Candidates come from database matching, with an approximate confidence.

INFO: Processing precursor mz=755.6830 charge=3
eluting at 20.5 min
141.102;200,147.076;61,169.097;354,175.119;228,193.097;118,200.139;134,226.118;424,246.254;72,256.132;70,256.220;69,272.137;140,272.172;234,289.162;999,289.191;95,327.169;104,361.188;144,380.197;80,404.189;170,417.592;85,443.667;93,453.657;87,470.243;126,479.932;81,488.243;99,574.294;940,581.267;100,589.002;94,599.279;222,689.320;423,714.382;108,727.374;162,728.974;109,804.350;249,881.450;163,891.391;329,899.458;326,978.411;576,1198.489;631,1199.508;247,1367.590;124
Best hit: ATKPQTSGQPAGYSSDDGIDNR
ID confidence: 0.99
Modifications: none
Elemental formula: C92H145N29O38
Theoretical neutral mass: 2264.0305 Da
Mass error: -1.5 ppm
Backbone bonds with an ion: 10 of 21
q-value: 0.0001
Taxon: Madurella mycetomatis
Order not fixed by the main ion series: A1-S7, G8-Q9, P10-A11, G12-Y13, G18-I19
Marked peaks: 141.102 (internal PA-CO), 169.097 (internal PA), 175.119 (y1), 226.118 (internal PQ), 272.137 (y2-NH3), 289.162 (y2), 327.169 (internal PQT), 404.189 (y3), 574.294 (y5), 599.279 (internal PQTSGQ), 689.320 (y6), 714.382 (b7), 804.350 (y7), 881.450 (b9-H2O), 899.458 (b9), 978.411 (y9), 1198.489 (y11)

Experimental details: Sample origin: Madurella mycetomatis. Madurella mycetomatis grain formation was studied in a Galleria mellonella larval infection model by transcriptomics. Experimental condition: strain: MM55; material: mycelia; treatment: iron limitation; time: 7 days; medium: iron-deplete yeast nitrogen base with glucose and glutamine, pH 6.5; extract: SDS lysate, FASP tryptic digest. The digesting enzyme was trypsin. Instrument and fragmentation method: Q Exactive, HCD.